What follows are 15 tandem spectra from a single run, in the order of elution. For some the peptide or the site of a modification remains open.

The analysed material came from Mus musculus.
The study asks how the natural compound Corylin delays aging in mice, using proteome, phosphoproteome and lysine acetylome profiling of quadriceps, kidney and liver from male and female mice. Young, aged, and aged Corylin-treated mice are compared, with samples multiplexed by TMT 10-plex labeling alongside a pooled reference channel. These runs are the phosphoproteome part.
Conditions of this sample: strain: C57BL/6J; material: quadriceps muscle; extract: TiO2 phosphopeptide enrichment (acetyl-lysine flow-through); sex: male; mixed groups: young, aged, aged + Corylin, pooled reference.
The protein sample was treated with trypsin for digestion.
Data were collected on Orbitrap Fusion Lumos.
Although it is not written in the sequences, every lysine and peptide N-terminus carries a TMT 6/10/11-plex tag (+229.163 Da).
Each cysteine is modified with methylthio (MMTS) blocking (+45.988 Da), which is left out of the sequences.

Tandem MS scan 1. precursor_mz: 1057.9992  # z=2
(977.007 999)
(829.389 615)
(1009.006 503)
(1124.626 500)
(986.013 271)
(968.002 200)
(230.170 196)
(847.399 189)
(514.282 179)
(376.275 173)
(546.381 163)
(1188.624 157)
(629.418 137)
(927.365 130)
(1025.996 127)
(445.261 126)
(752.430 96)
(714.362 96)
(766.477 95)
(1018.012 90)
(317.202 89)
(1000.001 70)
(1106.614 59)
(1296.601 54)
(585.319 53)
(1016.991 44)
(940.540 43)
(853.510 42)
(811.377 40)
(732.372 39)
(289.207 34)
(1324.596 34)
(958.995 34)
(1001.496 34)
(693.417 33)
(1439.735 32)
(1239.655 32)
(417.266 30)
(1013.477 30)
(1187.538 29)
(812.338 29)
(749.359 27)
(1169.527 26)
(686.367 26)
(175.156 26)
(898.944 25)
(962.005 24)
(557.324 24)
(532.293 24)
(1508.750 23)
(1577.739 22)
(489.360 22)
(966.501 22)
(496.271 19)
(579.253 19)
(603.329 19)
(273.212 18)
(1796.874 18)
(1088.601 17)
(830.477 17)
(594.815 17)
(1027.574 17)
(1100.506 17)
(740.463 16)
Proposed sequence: SQS(ph)AEDPSSSHM(ox)GIK (prob. 99%)
From protein: Seminal vesicle secretory protein 5 (Svs5, P30933)
Species: Mus musculus
Peptide ends: one end was not made by the enzyme
Order taken from the database: S3-E5, P7-S10
Annotated peaks: 230.170: whole tag | 289.207: a1 | 317.202: b1 | 376.275: y1 | 417.266: a2 | 445.261: b2 | 489.360: y2 | 514.282: b3-H3PO4 | 546.381: y3 | 585.319: b4-H3PO4 | 594.815: y9++ | 629.418: y4-CH4SO | 693.417: y4 | 714.362: b5-H3PO4 | 766.477: y5-CH4SO | 812.338: b5 | 829.389: b6-H3PO4 | 830.477: y5 | 853.510: y6-CH4SO | 927.365: b6 | 940.540: y7-CH4SO | 1009.006: precursor-H3PO4++ | 1013.477: b8-H3PO4 | 1025.996: precursor-CH4SO++ | 1027.574: y8-CH4SO | 1100.506: b9-H3PO4 | 1124.626: y9-CH4SO | 1187.538: b10-H3PO4 | 1188.624: y9 | 1239.655: y10-CH4SO | 1324.596: b11-H3PO4 | 1439.735: y12-CH4SO

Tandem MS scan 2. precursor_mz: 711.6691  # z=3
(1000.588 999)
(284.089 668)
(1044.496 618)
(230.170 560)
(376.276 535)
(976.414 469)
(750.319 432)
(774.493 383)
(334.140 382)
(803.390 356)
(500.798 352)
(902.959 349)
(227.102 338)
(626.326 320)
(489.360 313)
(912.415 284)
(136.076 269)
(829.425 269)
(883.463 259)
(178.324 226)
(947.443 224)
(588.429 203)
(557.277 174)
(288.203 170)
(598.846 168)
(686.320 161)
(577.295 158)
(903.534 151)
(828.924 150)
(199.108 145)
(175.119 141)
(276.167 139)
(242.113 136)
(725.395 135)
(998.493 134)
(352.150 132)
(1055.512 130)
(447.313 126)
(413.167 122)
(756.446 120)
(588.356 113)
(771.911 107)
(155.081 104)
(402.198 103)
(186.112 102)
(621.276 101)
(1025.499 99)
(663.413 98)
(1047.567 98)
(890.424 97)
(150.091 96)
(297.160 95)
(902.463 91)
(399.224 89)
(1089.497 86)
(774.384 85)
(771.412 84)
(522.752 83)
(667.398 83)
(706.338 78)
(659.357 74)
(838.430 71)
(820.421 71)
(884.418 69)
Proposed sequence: M(ox)Q(deam)DEPELPGSPEATETR (prob. 98%)
From protein: Junctional sarcoplasmic reticulum protein 1 (Jsrp1, Q3MI48)
Species: Mus musculus
Order taken from the database: M1-D3, P5-E6, A13-E15
Annotated peaks: 175.119: y1 | 230.170: whole tag | 242.113: internal PGS | 276.167: y2 | 402.198: y7++ | 522.752: y10++ | 557.277: b3-CH4SO | 577.295: y5 | 621.276: b3 | 686.320: b4-CH4SO | 706.338: y6 | 750.319: b4 | 803.390: y7 | 890.424: y8 | 912.415: b6-CH4SO | 947.443: y9 | 976.414: b6 | 1025.499: b7-CH4SO | 1044.496: y10 | 1089.497: b7

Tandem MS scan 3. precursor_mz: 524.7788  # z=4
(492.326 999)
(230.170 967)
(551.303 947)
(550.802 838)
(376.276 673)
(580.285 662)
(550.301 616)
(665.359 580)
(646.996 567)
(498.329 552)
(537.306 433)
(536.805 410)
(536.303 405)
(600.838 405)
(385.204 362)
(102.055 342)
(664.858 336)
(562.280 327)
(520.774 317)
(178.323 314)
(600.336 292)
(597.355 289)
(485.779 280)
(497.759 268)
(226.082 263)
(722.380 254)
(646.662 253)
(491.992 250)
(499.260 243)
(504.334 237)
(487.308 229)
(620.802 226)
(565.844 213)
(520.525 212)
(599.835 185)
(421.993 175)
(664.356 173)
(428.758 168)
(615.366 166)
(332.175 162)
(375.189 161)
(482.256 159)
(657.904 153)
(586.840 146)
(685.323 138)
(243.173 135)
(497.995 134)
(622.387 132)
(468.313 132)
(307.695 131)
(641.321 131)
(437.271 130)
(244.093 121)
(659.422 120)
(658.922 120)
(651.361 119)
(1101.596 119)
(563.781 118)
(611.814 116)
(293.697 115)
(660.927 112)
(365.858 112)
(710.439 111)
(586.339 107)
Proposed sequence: VRELENEVENEQK with a sodium ion in place of a proton (+21.982 Da) (unlocalised) (prob. 90%)
From protein: Myosin-4 (Myh4, Q5SX39)
Species: Mus musculus
Annotated peaks: 102.055: E immonium | 230.170: whole tag | 243.173: b2++ | 307.695: b3++ | 376.276: y1 | 385.204: y4++ | 428.758: b5++ | 468.313: b2-NH3 | 485.779: b6++ | 487.308: y2-NH3 | 499.260: y6++ | 504.334: y2 | 520.525: precursor-NH3++++ | 520.774: precursor-NH3++++ iso1 | 550.301: b7++ | 550.802: b7++ iso1 | 551.303: b7++ iso2 | 563.781: y7++ | 597.355: b3-NH3 | 599.835: b8++ | 620.802: y8++ | 664.356: b9++ | 685.323: y9++ | 710.439: b4-NH3

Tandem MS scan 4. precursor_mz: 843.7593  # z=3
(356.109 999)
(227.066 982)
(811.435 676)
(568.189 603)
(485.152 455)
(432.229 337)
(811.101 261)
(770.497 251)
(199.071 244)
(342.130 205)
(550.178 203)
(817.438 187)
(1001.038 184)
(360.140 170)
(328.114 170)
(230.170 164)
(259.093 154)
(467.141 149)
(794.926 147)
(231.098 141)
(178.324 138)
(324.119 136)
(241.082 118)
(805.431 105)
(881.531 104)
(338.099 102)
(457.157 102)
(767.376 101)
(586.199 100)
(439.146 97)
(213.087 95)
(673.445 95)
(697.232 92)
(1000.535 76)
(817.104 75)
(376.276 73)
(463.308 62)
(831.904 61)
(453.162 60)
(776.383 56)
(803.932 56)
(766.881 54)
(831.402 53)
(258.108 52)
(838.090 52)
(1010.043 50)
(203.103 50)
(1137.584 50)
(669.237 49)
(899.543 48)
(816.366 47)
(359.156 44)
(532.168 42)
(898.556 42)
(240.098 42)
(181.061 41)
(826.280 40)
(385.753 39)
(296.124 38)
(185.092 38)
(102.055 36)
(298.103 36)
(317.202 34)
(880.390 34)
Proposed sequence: SDPSLTS(ph)Q(deam)RSFDQPPLSK (prob. 70%); else SDPSLTS(ph)QRSFDQ(deam)PPLSK (prob. 10%); else none of these (prob. 20%)
Annotated peaks under the best match: 230.170: whole tag | 317.202: b1 | 376.276: y1 | 385.753: y5++ | 432.229: b2 | 463.308: y2 | 673.445: y4 | 767.376: b12-H3PO4++ | 770.497: y5 | 811.101: precursor-H3PO4+++ | 811.435: precursor-H3PO4+++ iso1 | 816.366: b12++ | 831.402: b13-H3PO4++ | 831.904: b13-H3PO4++ iso1 | 838.090: precursor-NH3+++ | 880.390: b13++ | 881.531: y6-NH3 | 898.556: y6 | 1000.535: y16-H3PO4++

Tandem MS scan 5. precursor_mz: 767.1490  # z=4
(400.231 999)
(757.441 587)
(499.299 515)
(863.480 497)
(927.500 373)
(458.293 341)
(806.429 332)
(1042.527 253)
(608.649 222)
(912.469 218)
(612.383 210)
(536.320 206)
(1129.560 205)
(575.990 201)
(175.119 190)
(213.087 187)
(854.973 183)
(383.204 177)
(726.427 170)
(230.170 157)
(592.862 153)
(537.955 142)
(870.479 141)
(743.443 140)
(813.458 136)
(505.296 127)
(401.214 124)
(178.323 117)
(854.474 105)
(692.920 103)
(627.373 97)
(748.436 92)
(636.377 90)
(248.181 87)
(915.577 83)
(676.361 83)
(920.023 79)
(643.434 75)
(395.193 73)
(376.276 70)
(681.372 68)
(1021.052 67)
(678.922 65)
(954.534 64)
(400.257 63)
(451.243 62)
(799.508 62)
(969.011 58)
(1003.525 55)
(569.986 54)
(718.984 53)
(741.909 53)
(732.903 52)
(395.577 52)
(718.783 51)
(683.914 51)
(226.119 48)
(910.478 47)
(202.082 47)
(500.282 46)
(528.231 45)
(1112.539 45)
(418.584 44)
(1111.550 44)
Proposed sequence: RGKDSS(ph)ISLEPDLSN(deam)GGSNIVPQR (prob. 90%)
From protein: Cardiomyopathy-associated protein 5 (Cmya5, Q70KF4)
Species: Mus musculus
Order taken from the database: R1-D4, S5-L9, P11-D12, P22-Q23
Annotated peaks: 175.119: y1 | 202.082: internal SN | 213.087: internal PD | 226.119: internal PQ | 230.170: whole tag | 383.204: y3-NH3 | 400.231: y3 | 458.293: b4++ | 499.299: y4 | 528.231: internal PDLSN(deam) | 536.320: b6-H3PO4++ | 537.955: b10+++ | 592.862: b7-H3PO4++ | 608.649: b12+++ | 612.383: y5 | 636.377: b8-H3PO4++ | 676.361: b8-H2O++ | 692.920: b9-H3PO4++ | 726.427: y6 | 732.903: b9-H2O++ | 741.909: b9++ | 757.441: b10-H3PO4++ | 806.429: b10++ | 813.458: y7 | 863.480: b12-H3PO4++ | 870.479: y8 | 910.478: y9-NH3 | 912.469: b12++ | 915.577: b4 | 920.023: b13-H3PO4++ | 927.500: y9 | 969.011: b13++ | 1003.525: b14-H2O++ | 1021.052: b15-H3PO4++ | 1042.527: y10 | 1111.550: y11-H2O | 1112.539: y11-NH3 | 1129.560: y11

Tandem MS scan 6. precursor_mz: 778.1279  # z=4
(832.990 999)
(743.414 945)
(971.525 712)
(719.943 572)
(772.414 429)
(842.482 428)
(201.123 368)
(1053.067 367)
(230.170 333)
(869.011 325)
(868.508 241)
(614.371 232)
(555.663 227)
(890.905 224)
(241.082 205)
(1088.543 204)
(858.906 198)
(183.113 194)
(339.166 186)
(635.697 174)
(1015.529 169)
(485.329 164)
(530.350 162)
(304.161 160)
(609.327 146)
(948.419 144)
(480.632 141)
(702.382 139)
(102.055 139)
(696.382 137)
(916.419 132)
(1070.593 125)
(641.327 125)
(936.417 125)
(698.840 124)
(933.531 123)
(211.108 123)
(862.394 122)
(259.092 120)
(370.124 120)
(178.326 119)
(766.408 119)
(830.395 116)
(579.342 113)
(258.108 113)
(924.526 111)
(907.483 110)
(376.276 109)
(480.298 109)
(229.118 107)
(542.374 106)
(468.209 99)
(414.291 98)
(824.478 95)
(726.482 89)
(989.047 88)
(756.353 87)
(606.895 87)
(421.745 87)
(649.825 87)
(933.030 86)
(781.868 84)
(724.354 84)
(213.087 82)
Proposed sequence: ALAEEVEVQDGPN(deam)DDGEM(ox)FMRPGK (prob. 15%); else ALAEEVEVQ(deam)DGPNDDGEM(ox)FMRPGK (prob. 10%); else ALAEEVEVQDGPNDDGEM(ox)FMRPGK selected as M+1 (prob. 5%); else none of these (prob. 70%)
Annotated peaks under the best match: 102.055: E immonium | 230.170: whole tag | 376.276: y1 | 414.291: b2 | 485.329: b3 | 530.350: y3 | 614.371: b4 | 743.414: b5 | 824.478: b6-H2O | 842.482: b6 | 971.525: b7 | 1070.593: b8

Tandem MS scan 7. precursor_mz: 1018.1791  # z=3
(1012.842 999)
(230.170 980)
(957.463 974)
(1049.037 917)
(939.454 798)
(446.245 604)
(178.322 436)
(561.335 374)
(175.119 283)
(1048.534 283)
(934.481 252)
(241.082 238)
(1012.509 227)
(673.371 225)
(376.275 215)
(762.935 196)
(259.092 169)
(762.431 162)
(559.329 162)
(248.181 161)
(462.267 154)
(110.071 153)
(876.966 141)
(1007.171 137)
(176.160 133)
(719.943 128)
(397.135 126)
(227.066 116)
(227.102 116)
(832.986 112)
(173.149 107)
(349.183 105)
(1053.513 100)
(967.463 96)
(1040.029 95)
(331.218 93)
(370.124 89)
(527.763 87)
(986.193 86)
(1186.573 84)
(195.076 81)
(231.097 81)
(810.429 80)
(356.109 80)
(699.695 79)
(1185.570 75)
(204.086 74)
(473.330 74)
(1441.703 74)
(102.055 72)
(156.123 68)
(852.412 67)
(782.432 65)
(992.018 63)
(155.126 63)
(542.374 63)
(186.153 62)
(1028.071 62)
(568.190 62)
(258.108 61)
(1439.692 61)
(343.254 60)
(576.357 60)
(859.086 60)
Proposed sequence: TDLNHENLKGGDDLDPNYVLSSR, carrying a sodium ion in place of a proton (+21.982 Da) at an undetermined site (prob. 90%)
From protein: Creatine kinase M-type (Ckm, P07310)
Species: Mus musculus
Annotated peaks: 102.055: E immonium | 110.071: H immonium | 175.119: y1 | 230.170: whole tag | 331.218: b1 | 349.183: y3 | 446.245: b2 | 462.267: y4 | 559.329: b3 | 561.335: y5 | 673.371: b4 | 762.431: b9++ | 762.935: b9++ iso1 | 782.432: b10-NH3++ | 810.429: b5 | 876.966: b12++ | 934.481: b13++ | 1012.509: precursor-NH3+++ | 1048.534: y17-H2O++ | 1053.513: b7

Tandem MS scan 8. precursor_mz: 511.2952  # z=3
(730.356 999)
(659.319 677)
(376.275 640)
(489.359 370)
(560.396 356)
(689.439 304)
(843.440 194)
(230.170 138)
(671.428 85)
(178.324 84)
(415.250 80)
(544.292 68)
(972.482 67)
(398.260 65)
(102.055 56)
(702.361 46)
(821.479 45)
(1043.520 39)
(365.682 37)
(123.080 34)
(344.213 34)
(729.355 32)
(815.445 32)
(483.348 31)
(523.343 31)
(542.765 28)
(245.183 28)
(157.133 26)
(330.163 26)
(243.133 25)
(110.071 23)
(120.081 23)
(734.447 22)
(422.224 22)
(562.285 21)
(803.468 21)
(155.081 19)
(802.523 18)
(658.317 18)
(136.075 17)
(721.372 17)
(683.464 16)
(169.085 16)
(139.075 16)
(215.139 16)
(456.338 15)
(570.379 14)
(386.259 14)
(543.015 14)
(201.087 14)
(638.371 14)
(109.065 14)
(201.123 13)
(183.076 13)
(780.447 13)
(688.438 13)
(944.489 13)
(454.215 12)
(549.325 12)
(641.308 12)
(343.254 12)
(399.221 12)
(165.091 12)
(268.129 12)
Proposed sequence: NAES(fo)AIEALK (prob. 90%)
From protein: Sarcoplasmic/endoplasmic reticulum calcium ATPase 3 (Atp2a3, Q64518)
Species: Mus musculus
Order taken from the database: none
Annotated peaks: 102.055: E immonium | 183.076: internal AE-H2O | 201.087: internal AE | 215.139: internal IE-CO | 230.170: whole tag | 243.133: internal IE | 245.183: y2++ | 344.213: b1 | 376.275: y1 | 415.250: b2 | 489.359: y2 | 544.292: b3 | 560.396: y3 | 641.308: b4-H2O | 659.319: b4 | 671.428: y4-H2O | 689.439: y4 | 702.361: a5 | 730.356: b5 | 802.523: y5 | 815.445: a6 | 843.440: b6 | 944.489: a7 | 972.482: b7 | 1043.520: b8

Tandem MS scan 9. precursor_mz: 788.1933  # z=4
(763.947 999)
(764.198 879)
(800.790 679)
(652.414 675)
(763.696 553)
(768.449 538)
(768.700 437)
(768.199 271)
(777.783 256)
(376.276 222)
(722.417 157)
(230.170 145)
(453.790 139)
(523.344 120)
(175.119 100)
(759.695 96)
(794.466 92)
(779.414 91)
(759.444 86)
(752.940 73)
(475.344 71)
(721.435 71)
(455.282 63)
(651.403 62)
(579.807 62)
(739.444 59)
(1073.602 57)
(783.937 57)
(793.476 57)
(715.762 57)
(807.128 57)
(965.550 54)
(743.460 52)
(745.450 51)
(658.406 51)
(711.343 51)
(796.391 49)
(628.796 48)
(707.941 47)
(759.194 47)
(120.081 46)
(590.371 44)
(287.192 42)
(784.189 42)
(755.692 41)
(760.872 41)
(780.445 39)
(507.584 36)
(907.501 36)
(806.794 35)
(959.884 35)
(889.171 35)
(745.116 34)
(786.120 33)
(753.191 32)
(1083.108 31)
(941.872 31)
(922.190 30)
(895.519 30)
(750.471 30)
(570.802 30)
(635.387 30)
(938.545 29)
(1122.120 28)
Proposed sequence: GPAPVVRPAIAGVATTTSLRADS(ph)PPAVIR (prob. 60%); else GPAPVVRPAIAGVATTTS(ph)LRADSPPAVIR (prob. 15%); else GPAPVVRPAIAGVATT(ph)TSLRADSPPAVIR (prob. 10%); else GPAPVVRPAIAGVATTT(ph)SLRADSPPAVIR (prob. 5%)
Localization is not certain.
From protein: Nascent polypeptide-associated complex subunit alpha, muscle-specific form (Naca, P70670)
Species: Mus musculus
Annotated peaks under the best match: 175.119: y1 | 230.170: whole tag | 287.192: b1 | 453.790: b7++ | 455.282: b3 | 635.387: y6-NH3 | 651.403: b5 | 652.414: y6 | 658.406: b12++ | 707.941: b13++ | 715.762: b20+++ | 721.435: y7-H3PO4 | 739.444: b21+++ | 743.460: b14++ | 750.471: b6 | 763.696: precursor-H3PO4++++ | 763.947: precursor-H3PO4++++ iso1 | 764.198: precursor-H3PO4++++ iso2 | 777.783: b22+++ | 783.937: precursor-NH3++++ | 784.189: precursor-NH3++++ iso1 | 907.501: y9-H3PO4 | 938.545: b18++ | 1073.602: y22-H3PO4++

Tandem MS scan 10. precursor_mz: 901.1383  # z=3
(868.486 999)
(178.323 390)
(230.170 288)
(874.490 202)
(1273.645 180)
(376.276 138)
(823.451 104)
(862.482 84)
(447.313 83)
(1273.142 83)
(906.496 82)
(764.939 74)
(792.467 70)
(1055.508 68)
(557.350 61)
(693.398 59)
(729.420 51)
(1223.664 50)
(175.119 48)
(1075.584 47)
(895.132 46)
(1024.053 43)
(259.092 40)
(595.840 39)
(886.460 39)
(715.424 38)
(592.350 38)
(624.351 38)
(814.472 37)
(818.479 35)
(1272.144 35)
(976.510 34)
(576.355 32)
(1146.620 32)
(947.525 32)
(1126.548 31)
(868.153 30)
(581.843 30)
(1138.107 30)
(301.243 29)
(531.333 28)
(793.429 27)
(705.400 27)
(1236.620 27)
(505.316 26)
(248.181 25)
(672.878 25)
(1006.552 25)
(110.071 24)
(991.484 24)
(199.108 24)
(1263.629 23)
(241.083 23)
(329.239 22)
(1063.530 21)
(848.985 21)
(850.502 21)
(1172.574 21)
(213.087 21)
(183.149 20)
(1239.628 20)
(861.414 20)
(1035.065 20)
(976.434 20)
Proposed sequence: VLDRPGPPEGPLAVS(ph)DVTSEK (prob. 99%)
From protein: Titin (Ttn, A2ASS6)
Species: Mus musculus
Order taken from the database: L2-D3, R4-E9, S15-D16
Annotated peaks: 230.170: whole tag | 301.243: a1 | 329.239: b1 | 376.276: y1 | 505.316: y2 | 557.350: b3 | 592.350: y3 | 595.840: b9++ | 624.351: b10++ | 672.878: b11++ | 693.398: y4 | 729.420: b12++ | 764.939: b13++ | 792.467: y5 | 814.472: b14++ | 848.985: b15-H3PO4++ | 850.502: b6-NH3 | 868.486: precursor-H3PO4+++ | 906.496: b16-H3PO4++ | 976.510: y7-H3PO4 | 1006.552: b18-H3PO4++ | 1024.053: y18-H3PO4++ | 1075.584: y8-H3PO4 | 1138.107: y20-H3PO4++ | 1146.620: y9-H3PO4

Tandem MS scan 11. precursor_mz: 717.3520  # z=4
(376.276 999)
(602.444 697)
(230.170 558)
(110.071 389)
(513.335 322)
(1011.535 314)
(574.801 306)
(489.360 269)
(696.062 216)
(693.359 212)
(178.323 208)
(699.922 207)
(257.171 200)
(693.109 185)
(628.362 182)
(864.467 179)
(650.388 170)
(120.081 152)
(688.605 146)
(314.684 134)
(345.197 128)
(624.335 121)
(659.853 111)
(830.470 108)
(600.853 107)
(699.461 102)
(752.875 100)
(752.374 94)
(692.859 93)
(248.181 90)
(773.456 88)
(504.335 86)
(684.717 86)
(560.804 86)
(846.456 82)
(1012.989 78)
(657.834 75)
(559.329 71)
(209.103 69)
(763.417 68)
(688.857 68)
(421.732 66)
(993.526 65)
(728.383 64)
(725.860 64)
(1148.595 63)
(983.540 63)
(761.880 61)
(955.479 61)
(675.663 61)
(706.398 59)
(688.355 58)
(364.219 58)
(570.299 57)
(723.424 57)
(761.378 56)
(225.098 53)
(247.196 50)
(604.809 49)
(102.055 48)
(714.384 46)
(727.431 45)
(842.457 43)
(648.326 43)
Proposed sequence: N(deam)TLFGTFHVAHS(ph)SSLDDVDHK (prob. 90%)
From protein: Stromal interaction molecule 1 (Stim1, P70302)
Species: Mus musculus
Order taken from the database: T2-L3, S12-D16
Annotated peaks: 110.071: H immonium | 120.081: F immonium | 209.103: internal AH | 230.170: whole tag | 257.171: y2++ | 314.684: y3++ | 345.197: b1 | 364.219: y4++ | 376.276: y1 | 421.732: y5++ | 513.335: y2 | 559.329: b3 | 570.299: y8-H2O++ | 574.801: b8++ | 624.335: b9++ | 628.362: y3 | 659.853: b10++ | 692.859: precursor-H3PO4++++ | 693.109: precursor-H3PO4++++ iso1 | 693.359: precursor-H3PO4++++ iso2 | 706.398: b4 | 725.860: y11-H3PO4++ | 727.431: y4 | 728.383: b11++ | 761.378: y12-H3PO4++ | 761.880: y12-H3PO4++ iso1 | 763.417: b5 | 842.457: y5 | 846.456: b6-H2O | 864.467: b6 | 983.540: a7 | 993.526: b7-H2O | 1011.535: b7 | 1148.595: b8

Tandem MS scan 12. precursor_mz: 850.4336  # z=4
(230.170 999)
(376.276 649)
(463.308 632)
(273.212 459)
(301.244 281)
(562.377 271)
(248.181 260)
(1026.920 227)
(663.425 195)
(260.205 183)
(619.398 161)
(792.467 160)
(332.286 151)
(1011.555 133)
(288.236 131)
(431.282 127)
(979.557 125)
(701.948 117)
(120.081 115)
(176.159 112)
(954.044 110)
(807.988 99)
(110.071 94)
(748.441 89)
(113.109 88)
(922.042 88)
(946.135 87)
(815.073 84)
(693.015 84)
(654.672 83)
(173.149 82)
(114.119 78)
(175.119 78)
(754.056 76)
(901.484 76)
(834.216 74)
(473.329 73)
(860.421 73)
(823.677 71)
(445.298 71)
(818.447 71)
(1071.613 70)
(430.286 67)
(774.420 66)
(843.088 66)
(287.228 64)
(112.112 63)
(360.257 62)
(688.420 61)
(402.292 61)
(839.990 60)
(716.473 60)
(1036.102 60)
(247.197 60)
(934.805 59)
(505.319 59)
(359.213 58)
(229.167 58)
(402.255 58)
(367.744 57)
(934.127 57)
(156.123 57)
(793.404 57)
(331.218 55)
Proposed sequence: EKSELKMEIDDLS(ph)S(ph)N(deam)AEAIAK (prob. 25%); else EKSELKMEIDDLS(ph)S(ph)NAEAIAK selected as M+1 (prob. 10%); else none of these (prob. 65%)
Deamidation and a 13C precursor both add about 1 Da.
Annotated peaks under the best match: 230.170: whole tag | 331.218: a1 | 359.213: b1 | 376.276: y1 | 402.255: b3++ | 430.286: y2-NH3 | 701.948: b6++ | 716.473: b2

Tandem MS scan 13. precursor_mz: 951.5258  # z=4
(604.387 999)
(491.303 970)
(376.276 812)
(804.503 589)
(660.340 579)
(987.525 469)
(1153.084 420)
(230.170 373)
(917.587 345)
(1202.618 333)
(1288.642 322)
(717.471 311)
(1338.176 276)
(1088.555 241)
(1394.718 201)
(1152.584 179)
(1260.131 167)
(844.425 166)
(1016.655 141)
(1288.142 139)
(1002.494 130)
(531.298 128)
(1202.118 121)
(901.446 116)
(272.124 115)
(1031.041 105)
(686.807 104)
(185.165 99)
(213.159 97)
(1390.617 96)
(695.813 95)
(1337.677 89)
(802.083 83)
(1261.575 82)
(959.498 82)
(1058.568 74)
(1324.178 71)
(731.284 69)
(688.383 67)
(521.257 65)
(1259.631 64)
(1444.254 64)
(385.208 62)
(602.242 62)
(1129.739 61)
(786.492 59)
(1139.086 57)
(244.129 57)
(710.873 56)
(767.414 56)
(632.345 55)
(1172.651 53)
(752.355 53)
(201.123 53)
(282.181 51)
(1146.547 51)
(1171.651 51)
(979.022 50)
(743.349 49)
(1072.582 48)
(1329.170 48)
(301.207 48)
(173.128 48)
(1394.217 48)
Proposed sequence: ATEEPSGTGSDELIKSDQVN(deam)GVLVLSLLDK (prob. 90%)
From protein: Caveolae-associated protein 1 (Cavin1, O54724)
Species: Mus musculus
Order taken from the database: T2-E3, P5-S6, G9-S10, L13-K15
Annotated peaks: 173.128: internal LS-CO | 185.165: internal VL-CO | 201.123: internal LS | 213.159: internal VL | 230.170: whole tag | 272.124: internal VN(deam)G | 301.207: b1 | 376.276: y1 | 385.208: internal N(deam)GVL | 491.303: y2 | 531.298: b3 | 604.387: y3 | 632.345: a4 | 660.340: b4 | 688.383: internal KSDQ | 717.471: y4 | 786.492: y5-H2O | 804.503: y5 | 844.425: b6 | 901.446: b7 | 917.587: y6 | 987.525: b15++ | 1002.494: b8 | 1016.655: y7 | 1031.041: b16++ | 1088.555: b17++ | 1129.739: y8 | 1146.547: b10 | 1152.584: b18++ | 1153.084: b18++ iso1 | 1202.118: b19++ | 1202.618: b19++ iso1 | 1259.631: b20++ | 1260.131: b20++ iso1 | 1261.575: b11 | 1288.142: b21++ | 1288.642: b21++ iso1 | 1329.170: b22-NH3++ | 1337.677: b22++ | 1338.176: b22++ iso1 | 1390.617: b12 | 1394.217: b23++

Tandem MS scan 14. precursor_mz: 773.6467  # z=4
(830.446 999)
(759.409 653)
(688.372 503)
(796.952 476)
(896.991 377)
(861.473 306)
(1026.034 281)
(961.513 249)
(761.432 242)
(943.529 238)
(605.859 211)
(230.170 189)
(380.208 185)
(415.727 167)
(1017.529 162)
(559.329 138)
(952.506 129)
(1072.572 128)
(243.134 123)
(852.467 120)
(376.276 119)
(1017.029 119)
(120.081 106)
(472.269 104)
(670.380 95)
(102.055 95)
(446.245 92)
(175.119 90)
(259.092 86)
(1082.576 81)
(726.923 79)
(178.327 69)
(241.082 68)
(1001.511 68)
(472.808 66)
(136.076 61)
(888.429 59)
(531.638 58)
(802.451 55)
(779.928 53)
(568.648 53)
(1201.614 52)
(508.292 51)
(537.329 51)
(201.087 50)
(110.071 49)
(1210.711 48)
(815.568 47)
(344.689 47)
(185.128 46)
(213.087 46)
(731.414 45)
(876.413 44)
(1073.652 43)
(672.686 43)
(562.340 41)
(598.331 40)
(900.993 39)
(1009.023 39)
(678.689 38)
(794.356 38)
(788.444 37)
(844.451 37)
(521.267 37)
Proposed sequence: SELQAALEEAEAS(ph)LEHEEGKILR selected as M+1 (prob. 70%); else none of these (prob. 30%)
Annotated peaks: 102.055: E immonium | 110.071: H immonium | 175.119: y1 | 230.170: whole tag | 446.245: b2 | 472.808: y6++ | 537.329: y7++ | 559.329: b3 | 605.859: y8++ | 670.380: y9++ | 726.923: y10++ | 761.432: y11-H3PO4++ | 796.952: y12-H3PO4++ | 815.568: y5 | 861.473: y13-H3PO4++ | 896.991: y14-H3PO4++ | 961.513: y15-H3PO4++ | 1026.034: y16-H3PO4++ | 1073.652: y7 | 1082.576: y17-H3PO4++ | 1210.711: y8

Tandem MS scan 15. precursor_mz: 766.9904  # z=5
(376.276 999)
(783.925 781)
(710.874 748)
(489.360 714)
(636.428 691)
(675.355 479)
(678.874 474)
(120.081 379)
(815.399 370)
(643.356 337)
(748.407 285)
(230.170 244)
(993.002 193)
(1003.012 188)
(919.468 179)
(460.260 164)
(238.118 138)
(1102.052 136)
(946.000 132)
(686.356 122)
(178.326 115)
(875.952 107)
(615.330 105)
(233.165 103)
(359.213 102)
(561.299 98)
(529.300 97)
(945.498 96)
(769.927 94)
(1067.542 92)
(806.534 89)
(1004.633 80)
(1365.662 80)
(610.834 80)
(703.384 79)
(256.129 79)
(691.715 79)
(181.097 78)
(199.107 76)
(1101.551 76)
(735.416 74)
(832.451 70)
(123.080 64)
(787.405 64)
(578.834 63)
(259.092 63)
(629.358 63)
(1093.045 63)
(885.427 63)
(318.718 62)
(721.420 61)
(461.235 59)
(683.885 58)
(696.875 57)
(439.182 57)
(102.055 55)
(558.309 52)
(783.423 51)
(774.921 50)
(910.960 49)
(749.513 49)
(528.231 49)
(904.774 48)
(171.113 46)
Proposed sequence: Q(deam)T(ph)PEEPPKEAPPEDQSPTAEEPTGIFLK (prob. 90%)
From protein: Myosin-binding protein C, fast-type (Mybpc2, Q5XKE0)
Species: Mus musculus
Order taken from the database: T2-E21, P22-T23
Annotated peaks: 102.055: E immonium | 120.081: F immonium | 230.170: whole tag | 238.118: internal PTG-H2O | 256.129: internal PTG | 318.718: y3++ | 359.213: b1 | 376.276: y1 | 439.182: internal PPED | 489.360: y2 | 528.231: internal PTAEE | 636.428: y3 | 749.513: y4 | 774.921: b10-H3PO4++ | 806.534: y5 | 815.399: b10-NH3++ | 1004.633: y7 | 1101.551: b16-H3PO4++ | 1102.052: b16-H3PO4++ iso1